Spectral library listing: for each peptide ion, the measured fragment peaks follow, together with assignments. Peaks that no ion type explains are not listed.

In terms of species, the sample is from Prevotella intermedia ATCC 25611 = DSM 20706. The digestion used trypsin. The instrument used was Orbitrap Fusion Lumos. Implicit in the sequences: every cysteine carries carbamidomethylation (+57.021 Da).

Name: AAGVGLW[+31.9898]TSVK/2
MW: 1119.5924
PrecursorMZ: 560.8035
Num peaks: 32
86.0961 13 imm. L/I
115.0862 17 a(2)
129.1019 32 y(1)-H2O
130.0859 2 y(1)-NH3
143.0812 23 b(2)
143.1176 3 internal-GL-CO
147.1125 5 y(1)
157.0969 6 internal-GV
171.1125 3 internal-GL
200.1027 35 b(3)
214.1184 3 internal-GVG
228.1341 2 internal-AGV
246.1809 2 y(2)
271.1764 24 a(4)
285.1555 2 internal-AGVG
299.1712 3 b(4)
320.1238 2 internal-W[+31.9898]T
333.2132 7 y(3)
389.1819 4 internal-GLW[+31.9898]
411.7214 2 y(7)²⁺
434.2608 9 y(4)
452.2475 2 y(8)-H2O²⁺
480.7612 3 y(9)-H2O²⁺
490.2293 2 internal-GLW[+31.9898]T
635.3036 6 y(5)-NH3
652.3295 14 y(5)
765.4130 10 y(6)
804.4247 4 y(7)-H2O
822.4344 100 y(7)
921.5066 13 y(8)
978.5235 27 y(9)
1049.5594 2 y(10)
Confidence: 90%

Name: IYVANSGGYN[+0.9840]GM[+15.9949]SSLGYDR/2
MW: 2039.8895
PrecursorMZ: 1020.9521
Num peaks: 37
136.0753 41 imm. Y
171.1125 7 internal-VA
175.1185 35 y(1)
202.0823 7 internal-NS
235.1437 9 internal-YV-CO
249.1594 80 a(2)
263.1389 11 internal-YV
273.1194 11 y(2)-NH3
277.1544 100 b(2)
285.1555 6 internal-VAN
290.1458 8 y(2)
334.1764 6 internal-YVA
376.2227 22 b(3)
453.2076 4 y(3)
510.2307 26 y(4)
623.3144 14 y(5)
710.3443 12 y(6)
789.3127 5 y(15)-NH3²⁺
797.3777 15 y(7)
880.4201 6 y(8)-CH4SO
937.4365 73 y(9)-CH4SO
1001.4349 25 y(9)
1052.4640 34 y(10)-CH4SO
1116.4601 25 y(10)
1215.5282 14 y(11)-CH4SO
1272.5480 11 y(12)-CH4SO
1279.5249 8 y(11)
1329.5680 24 y(13)-CH4SO
1336.5458 6 y(12)
1393.5667 14 y(13)
1416.6014 23 y(14)-CH4SO
1480.5980 12 y(14)
1530.6427 16 y(15)-CH4SO
1594.6366 8 y(15)
1601.6820 21 y(16)-CH4SO
1665.6730 4 y(16)
1700.7566 6 y(17)-CH4SO
Confidence: 99%